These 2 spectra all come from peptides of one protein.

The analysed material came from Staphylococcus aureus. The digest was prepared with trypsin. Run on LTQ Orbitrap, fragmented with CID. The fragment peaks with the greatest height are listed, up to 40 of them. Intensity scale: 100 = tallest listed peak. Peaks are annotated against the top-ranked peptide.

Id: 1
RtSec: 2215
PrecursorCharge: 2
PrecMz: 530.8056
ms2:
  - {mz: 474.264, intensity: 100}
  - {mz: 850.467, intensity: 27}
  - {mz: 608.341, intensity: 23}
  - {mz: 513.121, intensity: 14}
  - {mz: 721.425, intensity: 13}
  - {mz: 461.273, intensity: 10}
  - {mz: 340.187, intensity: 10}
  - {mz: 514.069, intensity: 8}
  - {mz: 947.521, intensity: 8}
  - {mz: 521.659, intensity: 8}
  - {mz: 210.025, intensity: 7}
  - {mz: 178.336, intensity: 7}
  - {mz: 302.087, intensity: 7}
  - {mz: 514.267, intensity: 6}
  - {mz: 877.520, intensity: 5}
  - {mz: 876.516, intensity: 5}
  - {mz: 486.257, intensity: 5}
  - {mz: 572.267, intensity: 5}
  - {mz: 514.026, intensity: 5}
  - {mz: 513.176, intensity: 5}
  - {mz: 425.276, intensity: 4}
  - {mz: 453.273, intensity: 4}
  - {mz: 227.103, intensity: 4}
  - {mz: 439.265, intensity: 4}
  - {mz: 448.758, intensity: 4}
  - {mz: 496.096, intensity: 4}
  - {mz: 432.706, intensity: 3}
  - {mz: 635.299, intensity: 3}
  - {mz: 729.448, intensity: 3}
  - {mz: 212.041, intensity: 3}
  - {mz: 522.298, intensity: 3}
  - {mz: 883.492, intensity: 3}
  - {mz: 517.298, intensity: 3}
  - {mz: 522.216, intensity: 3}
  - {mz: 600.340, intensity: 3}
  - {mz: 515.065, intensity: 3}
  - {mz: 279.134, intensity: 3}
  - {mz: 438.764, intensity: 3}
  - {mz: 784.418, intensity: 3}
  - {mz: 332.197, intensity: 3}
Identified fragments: 461.273 (y4) | 608.341 (y5) | 721.425 (y6) | 850.467 (y7) | 947.521 (y8) | 474.264 (y8^2) | 340.187 (b3) | 453.273 (b4) | 600.340 (b5) | 425.276 (a4) | 522.298 (precursor-NH3^2) | 227.103 (int PE)
Peptide call: LPELFSNLK
Match probability: 0.99

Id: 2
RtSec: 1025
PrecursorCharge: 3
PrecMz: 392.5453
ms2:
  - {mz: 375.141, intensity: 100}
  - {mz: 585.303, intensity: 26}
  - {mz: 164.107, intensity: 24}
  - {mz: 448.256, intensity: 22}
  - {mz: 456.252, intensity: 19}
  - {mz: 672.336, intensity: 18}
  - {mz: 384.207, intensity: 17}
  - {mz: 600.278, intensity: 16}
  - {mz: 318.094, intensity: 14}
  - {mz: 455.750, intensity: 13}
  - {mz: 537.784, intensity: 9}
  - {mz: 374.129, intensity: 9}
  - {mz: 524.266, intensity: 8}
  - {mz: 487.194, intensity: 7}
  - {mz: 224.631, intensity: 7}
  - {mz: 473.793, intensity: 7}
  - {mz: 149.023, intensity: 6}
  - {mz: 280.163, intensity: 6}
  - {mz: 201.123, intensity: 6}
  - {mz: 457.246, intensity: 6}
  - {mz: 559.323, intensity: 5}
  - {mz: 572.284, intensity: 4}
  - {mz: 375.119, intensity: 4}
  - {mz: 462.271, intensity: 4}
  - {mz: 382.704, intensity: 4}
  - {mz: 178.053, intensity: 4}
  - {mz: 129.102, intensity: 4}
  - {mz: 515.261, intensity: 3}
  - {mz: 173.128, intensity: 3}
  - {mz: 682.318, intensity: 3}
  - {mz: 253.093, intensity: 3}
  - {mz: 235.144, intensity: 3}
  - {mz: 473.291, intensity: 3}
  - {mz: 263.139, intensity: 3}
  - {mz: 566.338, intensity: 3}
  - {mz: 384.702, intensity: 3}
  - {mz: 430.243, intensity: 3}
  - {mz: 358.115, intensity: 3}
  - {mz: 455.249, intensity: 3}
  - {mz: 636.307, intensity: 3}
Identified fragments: 448.256 (y4) | 224.631 (y4^2) | 462.271 (y8^2) | 253.093 (b2) | 487.194 (b4) | 600.278 (b5) | 515.261 (b9^2) | 129.102 (y1-H2O) | 430.243 (y4-H2O) | 559.323 (y5-NH3) | 280.163 (y5-NH3^2) | 572.284 (a5)
Peptide call: HDYALKPFGK
Match probability: 0.99

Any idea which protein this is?
Phosphopentomutase (deoB, P63925).

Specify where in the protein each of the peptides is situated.
HDYALKPFGK (213-222), LPELFSNLK (309-317).

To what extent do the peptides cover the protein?
5% of the sequence (19 out of 392 residues).